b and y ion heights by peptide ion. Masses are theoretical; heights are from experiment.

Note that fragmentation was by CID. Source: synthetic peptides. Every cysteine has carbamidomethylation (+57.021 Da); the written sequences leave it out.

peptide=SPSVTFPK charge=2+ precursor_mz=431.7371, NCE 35
147.113 = 2 (y1)
185.092 = 46 (b2)
244.166 = 16 (y2)
272.124 = 5 (b3)
339.695 = 11 (y6^2+)
371.193 = 6 (b4)
388.221 = 84 (y7^2+)
391.234 = 15 (y3)
472.240 = 6 (b5)
492.282 = 54 (y4)
591.350 = 18 (y5)
619.309 = 6 (b6)
678.382 = 100 (y6)
716.361 = 3 (b7)
775.435 = 4 (y7)

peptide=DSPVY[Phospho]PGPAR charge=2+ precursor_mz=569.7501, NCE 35
370.660 = 1 (y6^2+)
399.187 = 3 (b4)
468.721 = 100 (y8^2+)
497.283 = 43 (y5)
512.237 = 2 (y9^2+)
642.217 = 23 (b5)
740.313 = 7 (y6)
839.381 = 2 (y7)
936.434 = 2 (y8)

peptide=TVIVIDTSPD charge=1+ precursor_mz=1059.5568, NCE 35
413.276 = 3 (b4)
526.360 = 4 (b5)
641.387 = 8 (b6)
647.288 = 4 (y6)
742.435 = 17 (b7)
746.357 = 2 (y7)
829.467 = 100 (b8)
859.441 = 1 (y8)
926.519 = 5 (b9)

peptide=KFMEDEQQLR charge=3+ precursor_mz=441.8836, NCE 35
175.119 = 23 (y1)
208.634 = 6 (y3^2+)
268.630 = 2 (b4^2+)
272.664 = 27 (y4^2+)
276.171 = 9 (b2)
288.203 = 52 (y2)
326.144 = 5 (b5^2+)
337.185 = 9 (y5^2+)
390.665 = 37 (b6^2+)
394.698 = 14 (y6^2+)
407.211 = 37 (b3)
416.262 = 100 (y3)
454.695 = 29 (b7^2+)
459.220 = 11 (y7^2+)
518.724 = 42 (b8^2+)
524.740 = 5 (y8^2+)
536.254 = 29 (b4)
544.320 = 52 (y4)
575.266 = 14 (b9^2+)
598.274 = 5 (y9^2+)
651.281 = 24 (b5)
673.363 = 2 (y5)
780.323 = 28 (b6)
908.382 = 6 (b7)

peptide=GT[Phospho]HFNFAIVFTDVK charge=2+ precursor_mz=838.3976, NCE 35
246.181 = 8 (y2)
361.208 = 4 (y3)
376.102 = 2 (b3)
411.242 = 4 (y7^2+)
462.256 = 8 (y4)
484.705 = 2 (b8^2+)
520.295 = 3 (y9^2+)
523.170 = 5 (b4)
607.773 = 2 (b10^2+)
609.324 = 37 (y5)
637.213 = 5 (b5)
650.850 = 9 (y11^2+)
658.297 = 7 (b11^2+)
708.393 = 40 (y6)
715.811 = 55 (b12^2+)
719.380 = 44 (y12^2+)
765.345 = 6 (b13^2+)
784.281 = 13 (b6)
809.887 = 100 (y13^2+)
821.477 = 27 (y7)
855.319 = 3 (b7)
892.514 = 24 (y8)
968.403 = 17 (b8)
1039.582 = 15 (y9)
1067.471 = 17 (b9)
1153.625 = 24 (y10)
1214.539 = 4 (b10)
1300.694 = 26 (y11)
1315.587 = 1 (b11)
1430.614 = 9 (b12)
1529.682 = 5 (b13)